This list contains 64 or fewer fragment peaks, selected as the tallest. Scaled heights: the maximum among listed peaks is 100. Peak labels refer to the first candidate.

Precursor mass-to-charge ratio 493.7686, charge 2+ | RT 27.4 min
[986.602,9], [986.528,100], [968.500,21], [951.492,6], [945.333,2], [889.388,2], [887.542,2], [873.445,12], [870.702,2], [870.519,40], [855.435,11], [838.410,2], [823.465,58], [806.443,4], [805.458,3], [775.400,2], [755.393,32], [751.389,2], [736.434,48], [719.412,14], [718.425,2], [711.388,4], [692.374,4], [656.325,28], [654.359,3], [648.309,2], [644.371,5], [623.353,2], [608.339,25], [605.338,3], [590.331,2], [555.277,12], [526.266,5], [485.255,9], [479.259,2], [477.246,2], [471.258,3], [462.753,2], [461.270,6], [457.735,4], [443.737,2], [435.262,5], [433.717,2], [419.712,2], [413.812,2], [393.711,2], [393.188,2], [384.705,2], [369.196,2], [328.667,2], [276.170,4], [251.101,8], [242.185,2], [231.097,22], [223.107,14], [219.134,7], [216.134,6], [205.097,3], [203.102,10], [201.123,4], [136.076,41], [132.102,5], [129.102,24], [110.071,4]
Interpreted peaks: y1 +L 132.102, y2 +S 219.134, y4 +KN 461.270, y5 +F 608.339, y6 +K 736.434, y7 +S 823.465, b2 +YS 251.101, b4 +KF 526.266, b5 +K 654.359, b6++ +N 384.705, b7 +S 855.435, y2-H2O 201.123, y5-H2O 590.331, y6-H2O 718.425, y6-NH3 719.412, y7-H2O 805.458, y7-NH3 806.443, b7-NH3 838.410, b7-NH3++ 419.712, a2 223.107, precursor-NH3++ 485.255, precursor 986.528, int(SK) 216.134, int(KF) 276.170, int(FKNS) 477.246, imm Y 136.076
Best match: YSKFKNSL (almost certain, 99%)
Calculated monoisotopic mass: 985.5233 Da
Precursor mass error: -0.6 ppm
Share of listed intensity explained: 57%
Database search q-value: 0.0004
Species: Homo sapiens
Neutral mass: 985.523 Da
Residues the ladder does not order: none

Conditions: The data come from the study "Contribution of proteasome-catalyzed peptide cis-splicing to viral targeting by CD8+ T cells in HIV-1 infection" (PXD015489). Source species: Homo sapiens. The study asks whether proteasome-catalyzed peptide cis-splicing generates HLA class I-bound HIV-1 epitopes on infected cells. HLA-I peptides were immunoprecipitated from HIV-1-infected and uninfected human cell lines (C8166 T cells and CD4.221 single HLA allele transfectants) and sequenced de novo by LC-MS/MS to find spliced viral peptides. Sample details: strain: C8166; material: T cell line cells; treatment: HIV-1 IIIB infection; extract: HLA class I-bound peptides (W6/32 immunoprecipitation). The analysis was done without digesting the sample with a protease. The measurements were made on Orbitrap Fusion Lumos.